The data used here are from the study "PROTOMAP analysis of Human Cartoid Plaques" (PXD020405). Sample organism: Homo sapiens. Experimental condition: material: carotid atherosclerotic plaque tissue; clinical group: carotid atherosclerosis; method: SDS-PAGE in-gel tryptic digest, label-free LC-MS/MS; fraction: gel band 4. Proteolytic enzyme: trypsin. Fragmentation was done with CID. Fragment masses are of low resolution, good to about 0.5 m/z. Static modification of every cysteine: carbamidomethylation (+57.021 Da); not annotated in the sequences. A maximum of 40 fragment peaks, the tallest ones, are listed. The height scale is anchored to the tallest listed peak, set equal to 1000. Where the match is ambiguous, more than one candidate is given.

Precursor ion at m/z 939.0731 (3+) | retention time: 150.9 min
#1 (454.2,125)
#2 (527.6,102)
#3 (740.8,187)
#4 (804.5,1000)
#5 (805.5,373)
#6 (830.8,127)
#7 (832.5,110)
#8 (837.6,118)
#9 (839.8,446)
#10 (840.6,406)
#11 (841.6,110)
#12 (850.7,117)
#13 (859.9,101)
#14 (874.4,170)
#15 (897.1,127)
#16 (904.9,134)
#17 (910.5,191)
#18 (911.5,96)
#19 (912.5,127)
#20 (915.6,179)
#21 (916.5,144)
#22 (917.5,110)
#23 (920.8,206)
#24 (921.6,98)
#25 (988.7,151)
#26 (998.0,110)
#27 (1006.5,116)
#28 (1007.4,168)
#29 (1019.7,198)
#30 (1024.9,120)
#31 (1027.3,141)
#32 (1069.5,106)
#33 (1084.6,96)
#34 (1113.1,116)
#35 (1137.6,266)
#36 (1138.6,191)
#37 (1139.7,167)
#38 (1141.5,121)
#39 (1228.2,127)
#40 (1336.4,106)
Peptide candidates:
#1 NMNCIEM[+15.9949]GGN[+0.9840]PLENSGFEPGAFDGLK | doubtful
#2 NMN[+0.9840]CIEM[+15.9949]GGNPLENSGFEPGAFDGLK | doubtful
#3 N[+0.9840]MNCIEM[+15.9949]GGNPLENSGFEPGAFDGLK | doubtful
#4 NM[+15.9949]NCIEMGGN[+0.9840]PLENSGFEPGAFDGLK | doubtful
These differ only in where the modification sits.
Neutral mass: 2814.197 Da
Ion assignments (top candidate): 804.5 -> y8, 1137.6 -> y11, 839.8 -> y16^2, 897.1 -> y17^2, 915.6 -> y9-H2O, 1006.5 -> b18^2 or b9-NH3, 805.5 -> y8 13C